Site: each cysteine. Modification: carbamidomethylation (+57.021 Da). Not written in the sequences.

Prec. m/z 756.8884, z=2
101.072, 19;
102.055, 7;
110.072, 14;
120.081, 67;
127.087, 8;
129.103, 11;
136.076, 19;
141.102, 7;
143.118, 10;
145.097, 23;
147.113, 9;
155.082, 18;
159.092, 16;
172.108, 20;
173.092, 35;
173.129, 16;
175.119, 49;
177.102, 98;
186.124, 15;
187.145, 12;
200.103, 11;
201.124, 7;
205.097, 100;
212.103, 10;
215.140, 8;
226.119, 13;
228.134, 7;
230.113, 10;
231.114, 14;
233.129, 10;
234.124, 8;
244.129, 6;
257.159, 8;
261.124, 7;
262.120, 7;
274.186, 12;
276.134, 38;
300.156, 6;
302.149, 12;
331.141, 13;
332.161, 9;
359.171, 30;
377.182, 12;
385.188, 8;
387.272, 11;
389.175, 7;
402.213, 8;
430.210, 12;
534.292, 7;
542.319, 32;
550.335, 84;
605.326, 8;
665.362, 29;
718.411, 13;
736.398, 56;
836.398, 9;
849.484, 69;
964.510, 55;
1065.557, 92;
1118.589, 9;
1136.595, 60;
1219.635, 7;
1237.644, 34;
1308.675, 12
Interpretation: GFATATDLADYLVR, 99%
PTMs: none | Precursor error: +0.2 ppm | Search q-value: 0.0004 | Order not shown by the fragments: G1-F2
Assignments:
101.072, 19 <n/a>;
102.055, 7 <n/a>;
110.072, 14 <n/a>;
120.081, 67 <Imm-F>;
127.087, 8 <n/a>;
129.103, 11 <n/a>;
136.076, 19 <Imm-Y>;
141.102, 7 <n/a>;
143.118, 10 <n/a>;
145.097, 23 <internal AT-28>;
147.113, 9 <n/a>;
155.082, 18 <internal AT-18>;
159.092, 16 <n/a>;
172.108, 20 <n/a>;
173.092, 35 <internal AT>;
173.129, 16 <n/a>;
175.119, 49 <y1>;
177.102, 98 <a2>;
186.124, 15 <n/a>;
187.145, 12 <n/a>;
200.103, 11 <n/a>;
201.124, 7 <n/a>;
205.097, 100 <b2>;
212.103, 10 <n/a>;
215.140, 8 <n/a>;
226.119, 13 <internal ATA-18>;
228.134, 7 <n/a>;
230.113, 10 <n/a>;
231.114, 14 <n/a>;
233.129, 10 <n/a>;
234.124, 8 <n/a>;
244.129, 6 <internal ATA>;
257.159, 8 <y2-17>;
261.124, 7 <n/a>;
262.120, 7 <n/a>;
274.186, 12 <y2>;
276.134, 38 <b3>;
300.156, 6 <internal DLA>;
302.149, 12 <n/a>;
331.141, 13 <n/a>;
332.161, 9 <n/a>;
359.171, 30 <b4-18>;
377.182, 12 <b4>;
385.188, 8 <n/a>;
387.272, 11 <y3>;
389.175, 7 <n/a>;
402.213, 8 <n/a>;
430.210, 12 <b5-18>;
534.292, 7 <n/a>;
542.319, 32 <n/a>;
550.335, 84 <y4>;
605.326, 8 <n/a>;
665.362, 29 <y5>;
718.411, 13 <n/a>;
736.398, 56 <y6>;
836.398, 9 <n/a>;
849.484, 69 <y7>;
964.510, 55 <y8>;
1065.557, 92 <y9>;
1118.589, 9 <y10-18>;
1136.595, 60 <y10>;
1219.635, 7 <y11-18>;
1237.644, 34 <y11>;
1308.675, 12 <y12>

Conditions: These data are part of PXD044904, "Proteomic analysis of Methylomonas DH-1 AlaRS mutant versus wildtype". This one is from Methylomonas sp. The study asks why a single-point mutation (L219M) in alanyl-tRNA synthetase raises lactate tolerance in the methanotroph Methylomonas sp. DH-1. Whole-cell proteomes of strains carrying wild-type AlaRS or AlaRS L219M were compared under normal growth and lactate stress. Conditions of this sample: strain: DH-1; material: cells; medium: nitrate mineral salts medium with 20% methane. Proteolysis: trypsin. Instrument: Q Exactive Plus; fragmentation: HCD.